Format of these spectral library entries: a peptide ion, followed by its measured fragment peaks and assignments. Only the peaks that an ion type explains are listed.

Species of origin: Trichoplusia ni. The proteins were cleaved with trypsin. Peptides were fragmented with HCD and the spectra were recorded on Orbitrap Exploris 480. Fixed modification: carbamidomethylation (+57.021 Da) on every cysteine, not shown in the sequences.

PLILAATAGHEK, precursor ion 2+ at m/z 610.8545
1123.646[11%] <y11>
1105.632[1%] <y11-H2O>
1010.562[48%] <y10>
992.549[4%] <y10-H2O>
897.478[64%] <y9>
879.468[6%] <y9-H2O>
784.395[58%] <y8>
766.383[5%] <y8-H2O>
713.358[32%] <y7>
695.346[3%] <y7-H2O>
642.321[16%] <y6>
624.310[2%] <y6-H2O>
579.383[1%] <b6>
562.328[2%] <y11 2+>
541.273[10%] <y5>
508.348[4%] <b5>
505.785[2%] <y10 2+>
480.354[2%] <a5>
470.236[11%] <y4>
449.242[2%] <y9 2+>
437.312[7%] <b4>
413.214[9%] <y3>
409.317[4%] <a4>
395.167[1%] <AGHE internal>
367.172[2%] <TAGH internal>
324.228[41%] <b3>
324.130[2%] <GHE internal>
298.212[2%] <ILA internal>
296.233[1%] <a3>
276.155[2%] <y2>
267.108[2%] <HE internal>
258.144[3%] <y2-H2O>
227.175[6%] <LI internal>
211.144[100%] <b2>
199.180[8%] <LI-CO internal>
183.149[66%] <a2>
147.112[2%] <y1>
130.086[1%] <y1-NH3>
129.102[2%] <y1-H2O>
Assignment confidence: confident